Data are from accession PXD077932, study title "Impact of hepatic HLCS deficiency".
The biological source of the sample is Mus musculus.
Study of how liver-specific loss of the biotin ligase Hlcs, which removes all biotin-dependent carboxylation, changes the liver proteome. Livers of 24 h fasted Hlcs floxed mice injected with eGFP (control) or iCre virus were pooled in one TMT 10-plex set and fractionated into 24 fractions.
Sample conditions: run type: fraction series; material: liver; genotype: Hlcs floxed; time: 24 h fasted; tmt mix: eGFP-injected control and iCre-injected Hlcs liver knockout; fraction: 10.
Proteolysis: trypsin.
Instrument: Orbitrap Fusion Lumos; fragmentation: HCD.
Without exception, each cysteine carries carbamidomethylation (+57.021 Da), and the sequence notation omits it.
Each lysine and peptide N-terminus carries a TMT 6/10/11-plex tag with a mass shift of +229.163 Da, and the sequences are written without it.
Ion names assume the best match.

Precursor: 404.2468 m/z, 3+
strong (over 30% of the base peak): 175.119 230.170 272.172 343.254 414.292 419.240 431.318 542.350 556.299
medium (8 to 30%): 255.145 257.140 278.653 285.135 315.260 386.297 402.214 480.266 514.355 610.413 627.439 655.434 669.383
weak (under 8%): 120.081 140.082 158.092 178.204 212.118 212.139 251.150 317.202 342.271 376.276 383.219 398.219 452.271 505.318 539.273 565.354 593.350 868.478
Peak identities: 120.081 immonium F, 158.092 y1-17, 175.119 y1, 230.170 intact tag, 251.150 internal IH, 255.145 y2-17, 257.140 internal HF-28, 272.172 y2, 278.653 y4^2, 285.135 internal HF, 315.260 a1, 343.254 b1, 386.297 a2, 398.219 internal IHF, 402.214 y3-17, 414.292 b2, 419.240 y3, 514.355 a3, 539.273 y4-17, 542.350 b3, 556.299 y4, 627.439 a4, 655.434 b4, 669.383 y5, 868.478 y7
Top candidate: LAQIHFPR
Probability correct: 99%
Modified residues: only the fixed ones | Precursor mass error: +0.0 ppm | Backbone bonds with an ion: 7 of 7 | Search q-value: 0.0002 | Measured neutral mass: 1209.719 Da | Order not shown by the fragments: none